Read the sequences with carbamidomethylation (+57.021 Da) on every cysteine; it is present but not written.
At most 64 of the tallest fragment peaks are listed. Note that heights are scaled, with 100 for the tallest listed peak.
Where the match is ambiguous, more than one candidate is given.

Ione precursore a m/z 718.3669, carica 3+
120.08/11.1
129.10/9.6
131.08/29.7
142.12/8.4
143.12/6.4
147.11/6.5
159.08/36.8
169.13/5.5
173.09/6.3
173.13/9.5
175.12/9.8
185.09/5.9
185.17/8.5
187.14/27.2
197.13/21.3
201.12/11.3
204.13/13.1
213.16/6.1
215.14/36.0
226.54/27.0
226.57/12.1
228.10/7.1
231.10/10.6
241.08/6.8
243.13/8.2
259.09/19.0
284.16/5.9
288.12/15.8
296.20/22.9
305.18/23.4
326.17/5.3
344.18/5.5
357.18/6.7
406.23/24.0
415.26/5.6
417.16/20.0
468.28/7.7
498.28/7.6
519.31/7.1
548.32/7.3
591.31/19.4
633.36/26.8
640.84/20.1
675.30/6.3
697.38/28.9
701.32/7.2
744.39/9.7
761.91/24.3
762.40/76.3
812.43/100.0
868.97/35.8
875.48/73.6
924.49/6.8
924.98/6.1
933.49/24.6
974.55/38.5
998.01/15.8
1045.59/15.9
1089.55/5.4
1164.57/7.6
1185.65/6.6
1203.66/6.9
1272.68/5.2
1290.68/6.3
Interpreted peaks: y1 at 175.12 | y4 at 548.32 | y8++ at 498.28 | y10++ at 591.31 | y11++ at 640.84 | y12++ at 697.38 | y13++ at 761.91 | y14++ at 812.43 | y15++ at 868.97 | y16++ at 933.49 | y17++ at 998.01 | b2 at 159.08 | b3 at 288.12 | b4 at 417.16 | y10-NH3 at 1164.57 | y16-H2O++ at 924.49 | y16-NH3++ at 924.98 | a2 at 131.08 | internal EIT-H2O at 326.17 | internal EIT at 344.18
Hits: {"SAEEITEIVGEYGARPLYR": "high, 99%"}
Chemical formula: C95H149N25O32
Theoretical neutral mass: 2152.0800 Da
Precursor mass error: -0.5 ppm
Neutral mass: 2152.079 Da

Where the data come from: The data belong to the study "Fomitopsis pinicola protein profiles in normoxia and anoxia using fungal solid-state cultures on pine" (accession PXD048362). Sample organism: Fomitopsis pinicola. The proteins had been digested by trypsin. The instrument used was Orbitrap Exploris 480.